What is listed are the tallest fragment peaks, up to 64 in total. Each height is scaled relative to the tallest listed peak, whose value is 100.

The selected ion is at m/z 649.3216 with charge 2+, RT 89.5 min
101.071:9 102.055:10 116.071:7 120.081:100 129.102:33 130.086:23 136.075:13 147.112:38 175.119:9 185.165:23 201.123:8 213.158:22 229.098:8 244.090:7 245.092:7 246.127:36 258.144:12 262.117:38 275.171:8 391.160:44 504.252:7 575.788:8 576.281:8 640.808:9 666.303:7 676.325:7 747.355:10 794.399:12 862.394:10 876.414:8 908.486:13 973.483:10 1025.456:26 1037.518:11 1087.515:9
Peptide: FNEIKDEFQK (99%)
Modifications: none | Molecular formula: C59H88N14O19 | Monoisotopic mass: 1296.6350 Da | Precursor mass error: -4.9 ppm | Intensity explained: 64% | Precursor neutral mass: 1296.629 Da | Residues the ladder does not order: none
Identified fragments: immonium Q (101.07) | immonium E (102.06) | immonium F (120.08) | y1-H2O (129.10) | y1-NH3 (130.09) | y1 (147.11) | int(NE) (244.09) | b2-NH3 (245.09) | y2-NH3 (258.14) | b2 (262.12) | y2 (275.17) | b3 (391.16) | b4 (504.25) | y9++ (575.79) | p-NH3++ (640.81) | y5 (666.30) | b6 (747.36) | y6 (794.40) | b7 (876.41)

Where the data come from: Sample details: organism: Thalassiosira pseudonana; strain: CCMP1335; material: whole cells; treatment: zinc added (no cobalt); time: log phase; medium: EDTA-buffered trace metal seawater medium. Cleavage enzyme: trypsin. MS/MS acquired on Q Exactive.